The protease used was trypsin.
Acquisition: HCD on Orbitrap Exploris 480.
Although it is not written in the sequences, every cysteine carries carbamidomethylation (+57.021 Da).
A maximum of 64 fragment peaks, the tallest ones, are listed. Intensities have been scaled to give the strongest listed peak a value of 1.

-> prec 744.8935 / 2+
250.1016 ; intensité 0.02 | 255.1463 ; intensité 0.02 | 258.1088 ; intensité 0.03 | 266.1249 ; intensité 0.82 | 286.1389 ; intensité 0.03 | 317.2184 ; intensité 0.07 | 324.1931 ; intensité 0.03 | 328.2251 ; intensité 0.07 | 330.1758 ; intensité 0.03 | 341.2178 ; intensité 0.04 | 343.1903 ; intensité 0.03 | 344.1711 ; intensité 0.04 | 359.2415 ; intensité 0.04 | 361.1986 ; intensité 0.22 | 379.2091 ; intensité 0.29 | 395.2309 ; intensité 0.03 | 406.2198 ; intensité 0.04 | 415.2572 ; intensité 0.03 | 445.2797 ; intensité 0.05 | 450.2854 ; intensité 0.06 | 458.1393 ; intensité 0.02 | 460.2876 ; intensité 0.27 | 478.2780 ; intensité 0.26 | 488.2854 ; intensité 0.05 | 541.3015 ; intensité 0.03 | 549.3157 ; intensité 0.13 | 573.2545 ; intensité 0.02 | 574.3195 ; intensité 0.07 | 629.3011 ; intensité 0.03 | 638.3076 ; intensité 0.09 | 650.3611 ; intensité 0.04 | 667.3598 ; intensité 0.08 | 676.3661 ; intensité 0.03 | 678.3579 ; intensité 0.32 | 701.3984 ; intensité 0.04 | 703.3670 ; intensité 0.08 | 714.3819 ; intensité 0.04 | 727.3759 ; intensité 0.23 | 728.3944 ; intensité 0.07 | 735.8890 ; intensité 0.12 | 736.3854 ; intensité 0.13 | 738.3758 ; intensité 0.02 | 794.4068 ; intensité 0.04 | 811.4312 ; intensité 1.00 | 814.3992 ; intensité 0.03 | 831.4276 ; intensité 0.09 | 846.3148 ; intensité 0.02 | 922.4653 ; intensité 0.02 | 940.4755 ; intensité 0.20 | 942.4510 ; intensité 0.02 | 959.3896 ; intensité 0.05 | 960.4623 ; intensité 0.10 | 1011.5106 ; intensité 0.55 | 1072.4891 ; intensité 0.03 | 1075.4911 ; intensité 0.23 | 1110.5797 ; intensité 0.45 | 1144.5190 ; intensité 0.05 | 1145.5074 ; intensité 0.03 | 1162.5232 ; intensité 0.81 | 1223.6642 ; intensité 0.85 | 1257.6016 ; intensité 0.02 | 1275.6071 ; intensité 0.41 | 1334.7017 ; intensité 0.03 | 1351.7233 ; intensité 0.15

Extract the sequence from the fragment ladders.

A neutral mass of 1487.772 Da follows from the precursor at m/z 744.8935 with charge 2+.

y series read C-terminus first; origin at water plus a proton (19.018):
y 359.2415: +340.2237 = a gap that this step does not resolve
y 488.2854: +129.0439 = E
y 714.3819: +226.0965 = a gap consistent with E + P
y 811.4312: +97.0493 = P
y 940.4755: +129.0443 = E
y 1011.5106: +71.0351 = A
y 1110.5797: +99.0691 = V
y 1223.6642: +113.0845 = L/I
y 1351.7233: +128.0591 = Q
Intact peptide (MH+) less the final y ion: 137.06 = H

b series, N-terminal residue first, counted from a proton (1.007):
b2 266.1249: +265.1176 = a gap consistent with H + Q
b3 379.2091: +113.0842 = L/I
b4 478.2780: +99.0689 = V
b5 549.3157: +71.0377 = A
b6 678.3579: +129.0422 = E

Result: HQLVAEP{226.0965}E{340.2237}, incomplete where a mass is shown. Each L may be isoleucine.

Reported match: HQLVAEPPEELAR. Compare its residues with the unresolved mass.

226.0965 = PE (calculated 226.095)
340.2237 = LAR (calculated 340.222)
Whole peptide: calculated 1487.773 Da, measured 1487.772.

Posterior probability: 99%
Interpreted peaks: b2 = 266.1249, int QLV = 341.2178, y3 = 359.2415, b3-H2O = 361.1986, b3 = 379.2091, y7(2+) = 406.2198, a4 = 450.2854, b4 = 478.2780, y4 = 488.2854, b5 = 549.3157, a6 = 650.3611, y12-H2O(2+) = 667.3598, y12(2+) = 676.3661, b6 = 678.3579, y6 = 714.3819, precursor-H2O(2+) = 735.8890, precursor-NH3(2+) = 736.3854, y7-NH3 = 794.4068, y7 = 811.4312, y8-H2O = 922.4653, y8 = 940.4755, y9 = 1011.5106, y10 = 1110.5797, y11 = 1223.6642, y12-NH3 = 1334.7017, y12 = 1351.7233
Another precursor seems to contribute: TLISDEQEEQLGK [z=2] - y3 = 317.2184, b3 = 328.2251, b4 = 415.2572, y4 = 445.2797, y5 = 574.3195, y6 = 703.3670, y7 = 831.4276, y8 = 960.4623, y9 = 1075.4911, y10 = 1162.5232, y11 = 1275.6071